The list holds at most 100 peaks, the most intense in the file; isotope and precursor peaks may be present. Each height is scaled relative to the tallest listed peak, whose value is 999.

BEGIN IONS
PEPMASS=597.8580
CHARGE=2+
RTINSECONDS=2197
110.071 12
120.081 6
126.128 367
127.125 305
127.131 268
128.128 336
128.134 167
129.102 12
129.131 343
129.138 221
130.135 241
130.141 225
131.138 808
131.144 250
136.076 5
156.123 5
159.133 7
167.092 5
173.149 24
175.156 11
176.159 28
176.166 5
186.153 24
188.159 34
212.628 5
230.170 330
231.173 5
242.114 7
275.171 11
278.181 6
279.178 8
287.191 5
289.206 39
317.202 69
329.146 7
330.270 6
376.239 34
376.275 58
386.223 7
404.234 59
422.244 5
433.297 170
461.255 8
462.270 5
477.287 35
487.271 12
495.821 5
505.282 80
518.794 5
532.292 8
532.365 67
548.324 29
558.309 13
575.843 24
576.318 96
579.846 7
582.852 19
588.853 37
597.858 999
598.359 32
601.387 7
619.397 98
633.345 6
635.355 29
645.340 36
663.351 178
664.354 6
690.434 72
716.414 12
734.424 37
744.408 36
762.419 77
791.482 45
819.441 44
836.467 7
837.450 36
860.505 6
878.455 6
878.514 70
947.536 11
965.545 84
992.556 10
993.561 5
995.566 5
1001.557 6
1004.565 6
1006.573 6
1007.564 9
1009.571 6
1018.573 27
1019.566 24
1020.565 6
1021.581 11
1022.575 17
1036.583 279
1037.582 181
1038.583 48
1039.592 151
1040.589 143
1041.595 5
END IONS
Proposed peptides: {"[TMT6plex]-SSTASVGK[TMT6plex]": "99%"}
Modified residues: a TMT 6/10/11-plex tag on the N-terminus and a TMT 6/10/11-plex tag on K8 | Elemental formula: C45[13C]8H93N11[15N]2O17 | Theoretical neutral mass: 1193.7021 Da | Precursor error: -0.6 ppm | Matched intensity: 82% | Cleavages seen: 7 of 7 | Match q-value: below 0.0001 | Neutral mass: 1193.701 Da
Fragment annotation: tag reporter (126.128); tag reporter (127.125); tag reporter (127.131); tag reporter (128.128); tag reporter (128.134); tag reporter (129.131); tag reporter (129.138); tag reporter (130.135); tag reporter (130.141); tag reporter (131.138); tag reporter (131.144); intact tag (230.170); intact tag isotope (231.173); a1 (289.206); b1 (317.202); a2 (376.239); y1 (376.275); b2-H2O (386.223); b2 (404.234); y2 (433.297); a3 (477.287); b3-H2O (487.271); b3 (505.282); y3 (532.365); a4 (548.324); b4-H2O (558.309); b4 (576.318); prec-H2O++ (588.853); prec++ (597.858); prec++ isotope (598.359); y4-H2O (601.387); y4 (619.397); a5 (635.355); b5-H2O (645.340); b5 (663.351); b5 isotope (664.354); y5 (690.434); a6 (734.424); b6-H2O (744.408); b6 (762.419); y6 (791.482); b7 (819.441); y7-H2O (860.505); y7 (878.514)

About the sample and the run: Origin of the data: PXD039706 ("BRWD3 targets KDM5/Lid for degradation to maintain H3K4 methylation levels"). The sample material stems from Drosophila melanogaster. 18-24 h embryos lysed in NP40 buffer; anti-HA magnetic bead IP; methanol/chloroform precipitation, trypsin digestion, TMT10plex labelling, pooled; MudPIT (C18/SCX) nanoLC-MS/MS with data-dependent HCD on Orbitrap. Digestion protease: trypsin. Tandem mass spectra were obtained on Orbitrap Fusion by means of HCD fragmentation.